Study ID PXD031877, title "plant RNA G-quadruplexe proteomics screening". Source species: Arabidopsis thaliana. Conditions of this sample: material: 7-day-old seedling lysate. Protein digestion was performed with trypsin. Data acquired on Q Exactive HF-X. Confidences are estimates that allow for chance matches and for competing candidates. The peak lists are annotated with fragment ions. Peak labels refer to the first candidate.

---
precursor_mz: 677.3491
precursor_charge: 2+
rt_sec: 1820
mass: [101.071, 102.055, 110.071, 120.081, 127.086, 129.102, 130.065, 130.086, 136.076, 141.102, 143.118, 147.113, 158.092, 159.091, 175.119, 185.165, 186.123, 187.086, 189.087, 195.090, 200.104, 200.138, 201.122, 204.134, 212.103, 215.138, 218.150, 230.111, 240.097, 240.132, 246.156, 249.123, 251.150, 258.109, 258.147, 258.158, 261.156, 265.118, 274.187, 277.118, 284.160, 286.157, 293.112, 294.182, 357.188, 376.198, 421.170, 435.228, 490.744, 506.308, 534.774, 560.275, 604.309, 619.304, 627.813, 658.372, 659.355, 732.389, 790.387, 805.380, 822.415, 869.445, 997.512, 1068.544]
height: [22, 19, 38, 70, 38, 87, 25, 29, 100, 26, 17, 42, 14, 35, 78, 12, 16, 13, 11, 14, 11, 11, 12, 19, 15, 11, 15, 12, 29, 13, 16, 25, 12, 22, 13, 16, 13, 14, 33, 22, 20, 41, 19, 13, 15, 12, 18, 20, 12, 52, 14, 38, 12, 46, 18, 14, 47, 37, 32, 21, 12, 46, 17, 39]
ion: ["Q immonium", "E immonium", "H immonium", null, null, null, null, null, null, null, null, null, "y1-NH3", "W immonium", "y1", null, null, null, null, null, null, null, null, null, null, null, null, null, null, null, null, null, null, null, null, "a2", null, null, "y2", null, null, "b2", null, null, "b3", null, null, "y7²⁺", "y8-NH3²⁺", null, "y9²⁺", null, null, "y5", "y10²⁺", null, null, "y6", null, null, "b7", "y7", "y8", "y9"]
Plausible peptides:
  VWAQHLSEEVR - 99%
Modified residues: none
Precursor mass error: -0.0 ppm
Explained intensity: 35%
Bonds covered: 9 of 10
Stretches of unproven order: none